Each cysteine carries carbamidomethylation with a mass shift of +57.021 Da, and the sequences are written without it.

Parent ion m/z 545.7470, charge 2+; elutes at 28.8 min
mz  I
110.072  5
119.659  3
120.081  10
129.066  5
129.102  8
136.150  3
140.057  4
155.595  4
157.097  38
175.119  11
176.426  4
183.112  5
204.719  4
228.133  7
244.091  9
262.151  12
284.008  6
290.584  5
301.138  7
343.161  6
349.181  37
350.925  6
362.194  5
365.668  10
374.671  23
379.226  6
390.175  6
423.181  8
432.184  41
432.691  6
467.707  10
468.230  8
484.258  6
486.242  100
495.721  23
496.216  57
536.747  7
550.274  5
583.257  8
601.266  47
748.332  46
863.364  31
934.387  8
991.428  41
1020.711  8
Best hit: VGAN[Deamidated]FDHSSR (confidence 0.99)
PTMs: deamidation on N4; Monoisotopic mass: 1089.4839 Da; Error: -4.1 ppm; Protein's organism: Homo sapiens; Precursor neutral mass: 1089.479 Da; Residues whose order the peaks leave open: none
Labelled peaks:
H immonium 110.072
F immonium 120.081
int(GA) 129.066
a2 129.102
b2 157.097
y1 175.119
b3 228.133
int(GAN[Deamidated]) 244.091
y2 262.151
y5 2+ 301.138
b4 343.161
y3 349.181
y6-H2O 2+ 365.668
y6 2+ 374.671
y7-H2O 2+ 423.181
y7 2+ 432.184
y8 2+ 467.707
y4-H2O 468.230
y4 486.242
y9 2+ 496.216
p-H2O 2+ 536.747
y5-H2O 583.257
y5 601.266
y6 748.332
y7 863.364
y8 934.387
y9 991.428

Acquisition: Source species: Homo sapiens. Protease used: trypsin. Fragmentation by HCD.